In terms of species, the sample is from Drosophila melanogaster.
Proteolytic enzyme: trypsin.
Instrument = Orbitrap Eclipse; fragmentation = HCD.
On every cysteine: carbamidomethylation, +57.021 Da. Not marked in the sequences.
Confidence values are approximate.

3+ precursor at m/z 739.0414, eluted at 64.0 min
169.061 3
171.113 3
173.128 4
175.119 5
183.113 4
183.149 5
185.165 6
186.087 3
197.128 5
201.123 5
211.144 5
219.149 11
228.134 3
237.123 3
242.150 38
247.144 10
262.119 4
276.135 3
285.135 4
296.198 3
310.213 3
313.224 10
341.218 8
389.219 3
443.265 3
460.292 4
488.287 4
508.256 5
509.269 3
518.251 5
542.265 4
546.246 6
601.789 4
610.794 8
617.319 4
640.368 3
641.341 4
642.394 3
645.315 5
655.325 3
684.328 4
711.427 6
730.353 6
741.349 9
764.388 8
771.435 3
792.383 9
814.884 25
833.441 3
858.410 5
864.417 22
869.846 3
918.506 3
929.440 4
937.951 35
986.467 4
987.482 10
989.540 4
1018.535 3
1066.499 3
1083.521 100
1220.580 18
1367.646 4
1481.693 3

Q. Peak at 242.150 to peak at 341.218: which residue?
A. Spacing 99.068 -> valine (V), residue mass 99.068.

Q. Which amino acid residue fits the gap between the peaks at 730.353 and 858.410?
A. Taking the difference yields 128.057, in agreement with glutamine (Q), residue mass 128.059.

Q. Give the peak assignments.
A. GL internal at 171.113, y(1) at 175.119, VF-CO internal at 219.149, b(3) at 242.150, VF internal at 247.144, FN internal at 262.119, FH internal at 285.135, a(4) at 313.224, b(4) at 341.218, a(5) at 460.292, b(5) at 488.287, FVFN internal at 508.256, y(9)²⁺ at 542.265, FNFH internal at 546.246, y(10)-H2O²⁺ at 601.789, y(10)²⁺ at 610.794, y(11)²⁺ at 684.328, y(6) at 730.353, y(12)²⁺ at 741.349, y(13)²⁺ at 814.884, y(7) at 858.410, y(14)²⁺ at 864.417, y(15)-NH3²⁺ at 929.440, y(15)²⁺ at 937.951, y(8) at 986.467, y(16)²⁺ at 987.482, y(9)-NH3 at 1066.499, y(9) at 1083.521, y(10) at 1220.580, y(11) at 1367.646, y(12) at 1481.693

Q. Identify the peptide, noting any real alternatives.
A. AGLVFVFNFHPQQSFTGYR (very strong)